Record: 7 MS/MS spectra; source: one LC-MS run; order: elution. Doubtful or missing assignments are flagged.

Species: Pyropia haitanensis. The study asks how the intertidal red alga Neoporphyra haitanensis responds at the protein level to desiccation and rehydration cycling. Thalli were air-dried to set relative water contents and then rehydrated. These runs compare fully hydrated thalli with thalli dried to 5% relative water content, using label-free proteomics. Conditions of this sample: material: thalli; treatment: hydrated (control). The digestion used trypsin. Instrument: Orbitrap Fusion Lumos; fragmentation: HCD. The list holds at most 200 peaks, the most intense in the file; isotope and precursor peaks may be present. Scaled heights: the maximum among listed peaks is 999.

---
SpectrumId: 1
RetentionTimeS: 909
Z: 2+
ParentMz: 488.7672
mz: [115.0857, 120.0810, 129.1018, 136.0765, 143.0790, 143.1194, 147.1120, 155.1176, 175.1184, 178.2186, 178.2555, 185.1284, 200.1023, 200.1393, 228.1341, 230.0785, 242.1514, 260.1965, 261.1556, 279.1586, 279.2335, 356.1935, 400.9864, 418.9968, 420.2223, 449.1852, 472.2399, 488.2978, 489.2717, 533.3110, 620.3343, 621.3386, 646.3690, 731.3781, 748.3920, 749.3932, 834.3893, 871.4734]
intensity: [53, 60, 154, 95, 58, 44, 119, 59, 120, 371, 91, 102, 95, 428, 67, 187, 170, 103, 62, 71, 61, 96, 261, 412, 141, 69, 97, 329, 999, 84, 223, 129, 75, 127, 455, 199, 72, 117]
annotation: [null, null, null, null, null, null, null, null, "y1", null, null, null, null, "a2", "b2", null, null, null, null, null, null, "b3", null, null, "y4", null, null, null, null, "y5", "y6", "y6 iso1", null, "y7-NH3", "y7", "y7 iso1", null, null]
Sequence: NIQSLTGSR via the M+1 peak - firm, 99%
Chemical formula: C39H70N14O15; Observed mass: 975.520 Da (M+1 peak); Residues whose order the peaks leave open: N1-I2, T6-S8

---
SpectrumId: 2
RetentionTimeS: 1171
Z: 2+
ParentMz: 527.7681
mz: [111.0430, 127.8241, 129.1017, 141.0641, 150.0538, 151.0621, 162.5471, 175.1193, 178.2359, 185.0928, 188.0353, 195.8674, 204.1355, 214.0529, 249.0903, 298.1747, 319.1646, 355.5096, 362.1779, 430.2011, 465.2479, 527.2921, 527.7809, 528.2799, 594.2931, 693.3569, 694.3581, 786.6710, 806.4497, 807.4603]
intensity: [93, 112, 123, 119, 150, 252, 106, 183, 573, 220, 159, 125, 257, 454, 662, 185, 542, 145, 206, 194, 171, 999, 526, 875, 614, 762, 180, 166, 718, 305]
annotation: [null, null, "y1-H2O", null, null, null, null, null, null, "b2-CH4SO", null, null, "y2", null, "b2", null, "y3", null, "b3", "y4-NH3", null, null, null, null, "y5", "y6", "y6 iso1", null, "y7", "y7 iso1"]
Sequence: TM(+15.99)IVFQN(+0.98)GK - firm, 99%
Chemical formula: C46H75N11O15S; Observed mass: 1053.522 Da; Residues whose order the peaks leave open: T1-M2, F5-Q6, G8-K9

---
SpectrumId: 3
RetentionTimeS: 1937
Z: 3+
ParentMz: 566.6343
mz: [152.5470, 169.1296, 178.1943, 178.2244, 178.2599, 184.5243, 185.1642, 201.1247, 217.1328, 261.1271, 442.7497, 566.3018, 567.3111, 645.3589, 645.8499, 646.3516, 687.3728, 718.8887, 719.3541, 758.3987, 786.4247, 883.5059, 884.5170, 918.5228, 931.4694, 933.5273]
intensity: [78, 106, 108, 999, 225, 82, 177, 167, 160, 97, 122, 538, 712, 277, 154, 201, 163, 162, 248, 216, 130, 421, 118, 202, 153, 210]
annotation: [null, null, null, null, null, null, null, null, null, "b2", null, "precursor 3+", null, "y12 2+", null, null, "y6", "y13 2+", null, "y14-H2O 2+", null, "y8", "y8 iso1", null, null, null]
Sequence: YPFPATHPVAAELQR via the M+1 peak - good, 90%
Chemical formula: C79H117N21O21; Observed mass: 1696.881 Da (M+1 peak); Residues whose order the peaks leave open: Y1-P2, P4-H7, P8-V9, A10-R15

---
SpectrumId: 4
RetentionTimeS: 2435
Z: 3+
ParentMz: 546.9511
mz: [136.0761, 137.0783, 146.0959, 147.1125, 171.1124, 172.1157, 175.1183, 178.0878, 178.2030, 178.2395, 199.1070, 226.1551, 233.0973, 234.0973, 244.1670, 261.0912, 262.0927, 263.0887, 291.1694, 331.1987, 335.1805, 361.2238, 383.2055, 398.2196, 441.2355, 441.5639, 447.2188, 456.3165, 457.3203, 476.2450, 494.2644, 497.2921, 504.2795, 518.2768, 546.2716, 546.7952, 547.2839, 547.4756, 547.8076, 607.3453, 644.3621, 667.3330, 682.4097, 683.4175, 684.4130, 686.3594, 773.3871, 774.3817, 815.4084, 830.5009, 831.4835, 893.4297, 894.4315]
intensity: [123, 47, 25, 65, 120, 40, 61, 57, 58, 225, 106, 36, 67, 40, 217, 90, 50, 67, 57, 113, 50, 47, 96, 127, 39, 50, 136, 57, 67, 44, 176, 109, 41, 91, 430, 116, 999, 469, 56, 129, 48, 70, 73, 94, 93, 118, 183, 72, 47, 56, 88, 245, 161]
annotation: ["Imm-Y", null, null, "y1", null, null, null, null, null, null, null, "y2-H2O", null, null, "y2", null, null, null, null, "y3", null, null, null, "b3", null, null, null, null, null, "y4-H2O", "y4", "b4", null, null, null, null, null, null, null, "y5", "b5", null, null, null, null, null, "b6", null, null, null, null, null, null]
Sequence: FLHVFENGSLYSPK via the M+1 peak - firm, 99%
Chemical formula: C78H112N18O21; Observed mass: 1637.831 Da (M+1 peak); Residues whose order the peaks leave open: F1-H3, N7-S9

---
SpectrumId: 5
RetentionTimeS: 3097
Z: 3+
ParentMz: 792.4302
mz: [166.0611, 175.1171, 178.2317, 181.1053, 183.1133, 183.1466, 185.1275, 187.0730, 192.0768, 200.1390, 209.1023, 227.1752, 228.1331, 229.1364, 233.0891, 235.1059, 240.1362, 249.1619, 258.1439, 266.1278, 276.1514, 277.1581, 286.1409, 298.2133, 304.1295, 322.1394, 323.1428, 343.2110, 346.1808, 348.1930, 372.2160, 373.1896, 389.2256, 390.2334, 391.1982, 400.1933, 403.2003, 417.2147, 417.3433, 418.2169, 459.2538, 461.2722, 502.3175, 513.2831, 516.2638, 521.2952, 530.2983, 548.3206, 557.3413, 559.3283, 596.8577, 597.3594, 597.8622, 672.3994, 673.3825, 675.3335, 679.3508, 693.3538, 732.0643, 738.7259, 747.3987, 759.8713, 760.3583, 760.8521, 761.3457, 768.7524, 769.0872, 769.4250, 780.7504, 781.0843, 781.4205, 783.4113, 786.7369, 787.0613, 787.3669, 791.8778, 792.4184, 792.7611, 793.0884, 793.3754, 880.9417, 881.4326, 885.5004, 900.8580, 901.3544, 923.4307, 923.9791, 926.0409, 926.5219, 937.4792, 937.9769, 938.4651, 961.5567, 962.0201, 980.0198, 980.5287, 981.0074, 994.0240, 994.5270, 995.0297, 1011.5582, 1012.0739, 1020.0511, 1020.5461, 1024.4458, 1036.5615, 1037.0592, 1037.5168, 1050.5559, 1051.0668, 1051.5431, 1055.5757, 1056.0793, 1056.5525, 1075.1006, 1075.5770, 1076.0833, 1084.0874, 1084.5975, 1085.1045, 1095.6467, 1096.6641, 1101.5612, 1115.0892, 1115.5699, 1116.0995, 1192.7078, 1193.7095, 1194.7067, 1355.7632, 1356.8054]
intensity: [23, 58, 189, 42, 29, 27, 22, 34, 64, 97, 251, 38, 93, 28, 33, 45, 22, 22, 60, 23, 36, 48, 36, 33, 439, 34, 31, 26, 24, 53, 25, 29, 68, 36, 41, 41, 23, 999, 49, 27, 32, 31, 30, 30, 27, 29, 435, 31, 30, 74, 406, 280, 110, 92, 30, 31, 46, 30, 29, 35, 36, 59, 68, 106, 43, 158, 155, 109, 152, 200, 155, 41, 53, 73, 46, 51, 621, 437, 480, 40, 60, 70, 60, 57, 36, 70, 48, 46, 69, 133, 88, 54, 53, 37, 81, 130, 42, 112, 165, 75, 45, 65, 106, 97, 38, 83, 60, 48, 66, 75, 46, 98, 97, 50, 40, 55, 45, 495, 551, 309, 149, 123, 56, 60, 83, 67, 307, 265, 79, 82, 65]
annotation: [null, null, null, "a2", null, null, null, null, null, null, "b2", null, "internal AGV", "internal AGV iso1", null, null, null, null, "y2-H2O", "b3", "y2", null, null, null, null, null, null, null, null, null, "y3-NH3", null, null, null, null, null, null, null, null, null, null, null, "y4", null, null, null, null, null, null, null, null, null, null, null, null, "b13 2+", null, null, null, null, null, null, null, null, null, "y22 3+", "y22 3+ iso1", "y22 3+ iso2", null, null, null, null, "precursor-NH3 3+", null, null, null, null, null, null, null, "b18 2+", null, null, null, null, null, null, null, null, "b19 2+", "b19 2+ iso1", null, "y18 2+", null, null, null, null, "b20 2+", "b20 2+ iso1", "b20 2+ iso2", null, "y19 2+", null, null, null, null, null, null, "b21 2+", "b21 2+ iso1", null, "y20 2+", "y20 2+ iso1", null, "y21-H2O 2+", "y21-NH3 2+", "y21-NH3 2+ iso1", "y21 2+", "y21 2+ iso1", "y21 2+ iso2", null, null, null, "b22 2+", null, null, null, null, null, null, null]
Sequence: AHGSTAGVTEFLRPSVAGLLLEK, carrying a sodium ion in place of a proton (+21.982 Da) at an undetermined site - tentative, 40%
Observed mass: 2374.269 Da

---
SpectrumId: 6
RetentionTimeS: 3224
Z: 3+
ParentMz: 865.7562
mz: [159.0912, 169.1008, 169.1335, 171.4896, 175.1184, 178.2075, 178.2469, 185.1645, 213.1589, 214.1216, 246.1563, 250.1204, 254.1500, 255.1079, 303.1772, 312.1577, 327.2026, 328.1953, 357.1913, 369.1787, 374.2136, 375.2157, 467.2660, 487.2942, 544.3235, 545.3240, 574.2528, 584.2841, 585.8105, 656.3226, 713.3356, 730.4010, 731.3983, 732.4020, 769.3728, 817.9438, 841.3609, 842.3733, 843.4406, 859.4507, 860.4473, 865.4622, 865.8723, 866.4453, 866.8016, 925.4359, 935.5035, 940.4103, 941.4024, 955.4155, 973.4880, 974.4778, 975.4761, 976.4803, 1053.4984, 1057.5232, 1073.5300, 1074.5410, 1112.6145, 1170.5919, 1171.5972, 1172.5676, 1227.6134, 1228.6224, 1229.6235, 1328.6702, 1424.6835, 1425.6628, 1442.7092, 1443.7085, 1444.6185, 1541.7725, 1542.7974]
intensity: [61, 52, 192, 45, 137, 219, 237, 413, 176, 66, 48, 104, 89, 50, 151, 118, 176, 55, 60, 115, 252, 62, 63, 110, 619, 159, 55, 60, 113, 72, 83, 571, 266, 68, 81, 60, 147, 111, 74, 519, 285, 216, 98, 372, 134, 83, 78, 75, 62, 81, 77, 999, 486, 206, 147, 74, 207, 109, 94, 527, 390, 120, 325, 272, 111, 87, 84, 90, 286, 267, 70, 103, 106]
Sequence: unknown
Observed mass: 2594.247 Da

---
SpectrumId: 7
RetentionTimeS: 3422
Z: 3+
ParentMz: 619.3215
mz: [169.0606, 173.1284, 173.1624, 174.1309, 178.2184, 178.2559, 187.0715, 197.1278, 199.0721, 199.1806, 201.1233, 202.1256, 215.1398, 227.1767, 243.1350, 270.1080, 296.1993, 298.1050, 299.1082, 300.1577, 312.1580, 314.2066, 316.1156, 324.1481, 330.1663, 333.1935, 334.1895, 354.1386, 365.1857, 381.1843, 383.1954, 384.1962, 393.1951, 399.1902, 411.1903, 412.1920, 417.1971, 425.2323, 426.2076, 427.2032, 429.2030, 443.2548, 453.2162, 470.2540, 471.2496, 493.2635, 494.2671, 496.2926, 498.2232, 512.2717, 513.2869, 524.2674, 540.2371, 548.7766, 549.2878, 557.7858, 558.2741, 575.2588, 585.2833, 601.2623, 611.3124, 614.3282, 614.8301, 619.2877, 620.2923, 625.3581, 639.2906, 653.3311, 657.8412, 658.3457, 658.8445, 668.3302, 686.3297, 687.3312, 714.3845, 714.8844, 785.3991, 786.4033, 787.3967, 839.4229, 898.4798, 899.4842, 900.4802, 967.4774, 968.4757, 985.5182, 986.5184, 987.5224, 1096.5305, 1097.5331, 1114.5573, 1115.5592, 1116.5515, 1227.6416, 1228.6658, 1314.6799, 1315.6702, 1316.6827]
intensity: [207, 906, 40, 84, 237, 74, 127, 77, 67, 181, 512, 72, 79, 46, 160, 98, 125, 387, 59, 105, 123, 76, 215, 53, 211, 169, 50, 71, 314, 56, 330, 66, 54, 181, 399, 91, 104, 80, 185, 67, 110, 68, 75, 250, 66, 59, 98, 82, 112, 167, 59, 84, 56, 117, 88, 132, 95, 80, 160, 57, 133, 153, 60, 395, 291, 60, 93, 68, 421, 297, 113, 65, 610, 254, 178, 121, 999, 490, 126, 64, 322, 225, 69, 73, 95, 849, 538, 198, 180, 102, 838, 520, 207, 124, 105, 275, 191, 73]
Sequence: unassigned
Observed mass: 1854.943 Da